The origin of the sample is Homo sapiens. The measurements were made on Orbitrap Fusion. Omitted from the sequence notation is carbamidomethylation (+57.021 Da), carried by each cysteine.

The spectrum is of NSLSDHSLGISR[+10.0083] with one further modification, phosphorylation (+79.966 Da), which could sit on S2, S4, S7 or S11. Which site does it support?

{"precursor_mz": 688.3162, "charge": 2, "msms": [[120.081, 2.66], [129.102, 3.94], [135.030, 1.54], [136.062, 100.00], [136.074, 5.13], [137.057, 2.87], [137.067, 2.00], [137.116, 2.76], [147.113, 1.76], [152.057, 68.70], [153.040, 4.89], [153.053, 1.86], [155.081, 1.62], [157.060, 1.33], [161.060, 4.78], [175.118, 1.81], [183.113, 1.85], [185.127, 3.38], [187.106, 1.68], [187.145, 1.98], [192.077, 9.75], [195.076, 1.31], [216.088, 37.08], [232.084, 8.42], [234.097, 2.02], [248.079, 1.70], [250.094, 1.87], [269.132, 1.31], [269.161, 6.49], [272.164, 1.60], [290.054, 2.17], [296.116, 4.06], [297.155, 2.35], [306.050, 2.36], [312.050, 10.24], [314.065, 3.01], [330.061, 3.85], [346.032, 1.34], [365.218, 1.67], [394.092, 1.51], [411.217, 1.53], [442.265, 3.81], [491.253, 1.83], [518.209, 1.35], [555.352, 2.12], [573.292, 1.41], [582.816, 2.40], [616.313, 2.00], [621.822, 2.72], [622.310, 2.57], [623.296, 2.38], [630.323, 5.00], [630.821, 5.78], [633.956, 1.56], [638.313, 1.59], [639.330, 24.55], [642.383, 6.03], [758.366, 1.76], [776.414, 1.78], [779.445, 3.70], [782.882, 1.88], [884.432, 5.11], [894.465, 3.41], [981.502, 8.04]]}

The observation of y9++ at 491.253 and y9 at 981.502 is consistent with S2 and inconsistent with S4. Ion evidence (y6 at 642.383, y7 at 779.445 and y9 at 981.502) fits S2, not S7. y4 at 442.265, y6 at 642.383 and y9 at 981.502 will fit S2 but will not fit S11. The peptide is NS[+79.9663]LSDHSLGISR[+10.0083]; the site is S2.

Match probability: 0.99
Assigned peaks: 639.330 [parent-H3PO4++]; 981.502 [y9]; 642.383 [y6]; 442.265 [y4]; 779.445 [y7]; 894.465 [y8]; 185.127 [y1]; 297.155 [b3-H3PO4]; 555.352 [y5]; 491.253 [y9++]; 272.164 [y2]